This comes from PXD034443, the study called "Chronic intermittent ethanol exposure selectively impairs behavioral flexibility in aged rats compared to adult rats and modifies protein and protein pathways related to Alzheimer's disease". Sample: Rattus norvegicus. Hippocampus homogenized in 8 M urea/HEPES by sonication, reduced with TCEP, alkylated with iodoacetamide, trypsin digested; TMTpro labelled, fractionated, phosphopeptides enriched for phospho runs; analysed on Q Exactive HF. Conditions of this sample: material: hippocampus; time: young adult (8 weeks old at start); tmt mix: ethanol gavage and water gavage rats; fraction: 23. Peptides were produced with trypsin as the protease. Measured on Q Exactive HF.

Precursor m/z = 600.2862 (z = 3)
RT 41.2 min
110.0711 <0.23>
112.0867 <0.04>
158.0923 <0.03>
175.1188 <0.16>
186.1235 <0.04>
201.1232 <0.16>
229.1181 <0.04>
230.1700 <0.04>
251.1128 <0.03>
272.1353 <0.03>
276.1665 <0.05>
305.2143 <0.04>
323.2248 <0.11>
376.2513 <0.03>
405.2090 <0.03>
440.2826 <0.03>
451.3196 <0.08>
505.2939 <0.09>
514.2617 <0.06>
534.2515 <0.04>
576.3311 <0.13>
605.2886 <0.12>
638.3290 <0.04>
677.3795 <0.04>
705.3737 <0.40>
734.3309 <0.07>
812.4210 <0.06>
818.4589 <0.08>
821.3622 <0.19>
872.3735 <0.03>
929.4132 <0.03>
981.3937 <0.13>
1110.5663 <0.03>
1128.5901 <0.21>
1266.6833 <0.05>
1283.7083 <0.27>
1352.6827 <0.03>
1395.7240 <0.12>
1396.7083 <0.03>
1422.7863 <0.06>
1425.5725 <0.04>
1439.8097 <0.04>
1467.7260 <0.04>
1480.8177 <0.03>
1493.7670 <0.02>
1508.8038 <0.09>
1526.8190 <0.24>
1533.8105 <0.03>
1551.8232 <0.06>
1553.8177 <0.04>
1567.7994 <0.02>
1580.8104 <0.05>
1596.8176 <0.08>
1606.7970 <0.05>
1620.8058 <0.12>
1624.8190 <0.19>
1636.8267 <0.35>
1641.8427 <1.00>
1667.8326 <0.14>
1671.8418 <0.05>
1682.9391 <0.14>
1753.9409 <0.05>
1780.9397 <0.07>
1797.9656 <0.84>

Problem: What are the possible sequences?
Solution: [+304.2071]-AEAELC[+57.0215]SEAEETR (prob. 99%)

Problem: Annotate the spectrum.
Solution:
| m/z | ion |
|---|---|
| 112.09 | immonium R-NH3 |
| 158.09 | y1-NH3 |
| 175.12 | y1 |
| 276.17 | y2 |
| 305.21 | cleaved tag |
| 376.25 | b1 |
| 405.21 | y3 |
| 505.29 | b2 |
| 534.25 | y4 |
| 576.33 | b3 |
| 605.29 | y5 |
| 677.38 | a4 |
| 705.37 | b4 |
| 734.33 | y6 |
| 818.46 | b5 |
| 821.36 | y7 |
| 981.39 | y8 |

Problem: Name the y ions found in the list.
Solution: y1, y2, y3, y4, y5, y6, y7 and y8.

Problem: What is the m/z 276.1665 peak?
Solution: m/z 276.1665 = y2; the last 2 residues (TR), charge 1+.